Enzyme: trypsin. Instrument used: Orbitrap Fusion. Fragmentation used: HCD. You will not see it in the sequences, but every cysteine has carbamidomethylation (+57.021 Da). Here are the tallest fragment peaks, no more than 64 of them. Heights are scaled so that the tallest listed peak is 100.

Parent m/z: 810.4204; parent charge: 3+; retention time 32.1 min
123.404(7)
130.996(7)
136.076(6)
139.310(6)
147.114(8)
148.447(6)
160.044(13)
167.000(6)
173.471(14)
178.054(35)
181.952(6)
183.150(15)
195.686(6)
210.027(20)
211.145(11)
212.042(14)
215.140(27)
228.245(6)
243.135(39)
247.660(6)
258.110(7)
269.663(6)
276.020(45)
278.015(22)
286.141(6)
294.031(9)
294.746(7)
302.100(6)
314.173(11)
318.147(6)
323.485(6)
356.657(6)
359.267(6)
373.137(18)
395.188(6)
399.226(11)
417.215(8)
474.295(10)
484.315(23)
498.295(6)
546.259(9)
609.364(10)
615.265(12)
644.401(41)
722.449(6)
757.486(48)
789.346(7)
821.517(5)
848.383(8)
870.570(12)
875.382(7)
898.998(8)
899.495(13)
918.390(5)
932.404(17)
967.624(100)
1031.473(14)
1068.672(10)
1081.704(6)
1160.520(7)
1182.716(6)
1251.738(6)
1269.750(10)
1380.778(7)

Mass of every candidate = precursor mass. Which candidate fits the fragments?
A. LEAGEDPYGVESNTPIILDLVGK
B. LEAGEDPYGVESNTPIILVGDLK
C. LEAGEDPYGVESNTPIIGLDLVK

LEAGEDPYGVESNTPIIGLDLVK, listed as C. b and y ions matched to peaks: 16 for A, 16 for B and 18 for C.

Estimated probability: 0.99
Peaks accounted for: 967.624 y9, 757.486 y7, 644.401 y6, 243.135 b2, 215.140 a2, 484.315 y9²⁺, 373.137 internal AGED, 932.404 b9, 183.150 internal PI-CO, 1031.473 b10, 899.495 y17-NH3²⁺, 615.265 b6, 870.570 y8, 399.226 internal IGLD, 314.173 b3, 211.145 internal PI, 1068.672 y10, 1269.750 y12, 474.295 y4, 609.364 internal PIIGLD, 546.259 internal PYGVE, 898.998 y17-H2O²⁺, 147.114 y1, 417.215 internal PYGV, 875.382 b8, 1380.778 y13-H2O, 1160.520 b11, 258.110 internal EAG, 1182.716 y11, 136.076 Y immonium, 1251.738 y12-H2O, 318.147 internal PYG, 359.267 y3, 302.100 internal GED, 286.141 internal GVE